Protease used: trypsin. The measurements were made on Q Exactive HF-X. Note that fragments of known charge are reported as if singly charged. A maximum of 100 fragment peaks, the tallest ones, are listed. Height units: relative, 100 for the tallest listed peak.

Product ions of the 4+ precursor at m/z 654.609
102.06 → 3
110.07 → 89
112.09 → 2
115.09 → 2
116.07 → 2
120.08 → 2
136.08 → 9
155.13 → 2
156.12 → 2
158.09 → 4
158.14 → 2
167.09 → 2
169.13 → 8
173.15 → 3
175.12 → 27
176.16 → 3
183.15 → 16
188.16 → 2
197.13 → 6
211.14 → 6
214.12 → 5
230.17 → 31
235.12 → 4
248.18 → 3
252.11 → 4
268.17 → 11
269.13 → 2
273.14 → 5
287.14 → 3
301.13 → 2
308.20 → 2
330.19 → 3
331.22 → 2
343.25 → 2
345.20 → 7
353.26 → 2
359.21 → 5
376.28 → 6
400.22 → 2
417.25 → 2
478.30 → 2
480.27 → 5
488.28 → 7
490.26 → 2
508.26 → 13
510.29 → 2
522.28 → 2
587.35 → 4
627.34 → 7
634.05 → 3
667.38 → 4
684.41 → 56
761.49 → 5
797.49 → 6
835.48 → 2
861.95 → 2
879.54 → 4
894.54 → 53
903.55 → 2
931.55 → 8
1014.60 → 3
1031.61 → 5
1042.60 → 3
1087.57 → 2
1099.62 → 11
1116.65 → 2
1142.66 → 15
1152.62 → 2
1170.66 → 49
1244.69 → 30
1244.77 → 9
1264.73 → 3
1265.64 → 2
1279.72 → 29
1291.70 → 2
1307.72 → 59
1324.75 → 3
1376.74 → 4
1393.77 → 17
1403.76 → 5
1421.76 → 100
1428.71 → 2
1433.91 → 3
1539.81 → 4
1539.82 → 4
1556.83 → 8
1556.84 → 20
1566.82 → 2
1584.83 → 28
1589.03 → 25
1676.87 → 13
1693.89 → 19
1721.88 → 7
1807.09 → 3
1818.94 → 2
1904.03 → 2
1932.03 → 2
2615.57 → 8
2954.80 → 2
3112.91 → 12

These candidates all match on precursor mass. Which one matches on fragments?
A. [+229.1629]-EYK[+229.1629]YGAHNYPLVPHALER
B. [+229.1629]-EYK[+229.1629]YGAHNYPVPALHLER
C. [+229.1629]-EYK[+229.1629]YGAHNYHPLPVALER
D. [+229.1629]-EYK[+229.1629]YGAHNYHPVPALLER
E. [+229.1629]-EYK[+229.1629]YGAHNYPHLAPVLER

C, i.e. [+229.1629]-EYK[+229.1629]YGAHNYHPLPVALER. Matched b and y ions by option: 13 for A, 14 for B, 20 for C, 16 for D and 16 for E.

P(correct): 99%
Ion assignments:
- 102.06: E immonium
- 110.07: H immonium
- 112.09: R-NH3 immonium
- 136.08: Y immonium
- 158.09: y1-NH3
- 169.13: int. PV-CO
- 175.12: y1
- 183.15: int. PL-CO
- 197.13: int. PV
- 211.14: int. PL
- 230.17: tag ion
- 235.12: int. HP
- 252.11: int. HN
- 268.17: int. PVA
- 273.14: int. YH-CO
- 287.14: y2-NH3
- 301.13: int. YH
- 308.20: int. PLP
- 331.22: a1
- 359.21: b1
- 400.22: y3-NH3
- 417.25: y3
- 478.30: int. PLPVA
- 488.28: y4
- 510.29: int. PVALE
- 522.28: b2
- 587.35: y5
- 667.38: y6-NH3
- 684.41: y6
- 797.49: y7
- 879.54: b3
- 894.54: y8
- 1014.60: a4
- 1031.61: y9
- 1042.60: b4
- 1099.62: b5
- 1142.66: a6
- 1170.66: b6
- 1279.72: a7
- 1307.72: b7
- 1393.77: a8
- 1403.76: b8-H2O
- 1421.76: b8
- 1556.83: a9
- 1566.82: b9-H2O
- 1584.83: b9
- 1693.89: a10
- 1721.88: b10
- 1818.94: b11
- 1904.03: a12
- 1932.03: b12